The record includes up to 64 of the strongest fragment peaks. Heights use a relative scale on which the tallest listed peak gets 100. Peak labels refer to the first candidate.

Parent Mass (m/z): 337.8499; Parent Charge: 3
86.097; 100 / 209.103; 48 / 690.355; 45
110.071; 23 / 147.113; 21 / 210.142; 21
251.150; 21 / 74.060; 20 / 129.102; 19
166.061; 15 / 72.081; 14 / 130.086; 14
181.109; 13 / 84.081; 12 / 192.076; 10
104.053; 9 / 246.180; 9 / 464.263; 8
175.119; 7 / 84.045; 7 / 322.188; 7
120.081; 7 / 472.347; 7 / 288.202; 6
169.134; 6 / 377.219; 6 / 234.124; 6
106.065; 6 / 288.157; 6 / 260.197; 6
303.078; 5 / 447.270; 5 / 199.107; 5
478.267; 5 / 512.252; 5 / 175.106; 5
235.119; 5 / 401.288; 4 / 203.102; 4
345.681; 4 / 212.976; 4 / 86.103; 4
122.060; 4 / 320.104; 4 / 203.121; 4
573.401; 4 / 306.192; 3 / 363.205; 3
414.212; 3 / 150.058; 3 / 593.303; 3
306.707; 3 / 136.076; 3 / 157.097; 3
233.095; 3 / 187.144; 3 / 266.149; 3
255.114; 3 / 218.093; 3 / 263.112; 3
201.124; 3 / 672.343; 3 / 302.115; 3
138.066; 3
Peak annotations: 175.119 y1+ +R | 464.263 y4+ +AAF | 593.303 y5+ +E | 414.212 y7++ +HP | 322.188 b3+ +IAH | 690.355 b7+ | 345.681 b7++ | 672.343 b7-H2O+ | 84.045 imm(E-H2O) | 86.097 imm(L/I) | 110.071 imm(H) | 120.081 imm(F)
Candidate: IAHPEAAFR
Confidence: secure, 99%
Modified residues: none; Theoretical neutral mass: 1010.5298 Da; Mass error: -1.9 ppm; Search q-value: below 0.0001; From protein: Mitochondrial intermediate peptidase (MIPEP, A0AAA9SQY1); Neutral mass: 1010.528 Da; Order not fixed by the main ion series: I1-A2

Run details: Derived from Bos taurus. Conditions of this sample: strain: German Holstein; material: kidney cortex and medulla; medium: total mixed ration, 15% crude protein. Protease for the digest: trypsin. Mass spectrometer: Q Exactive HF.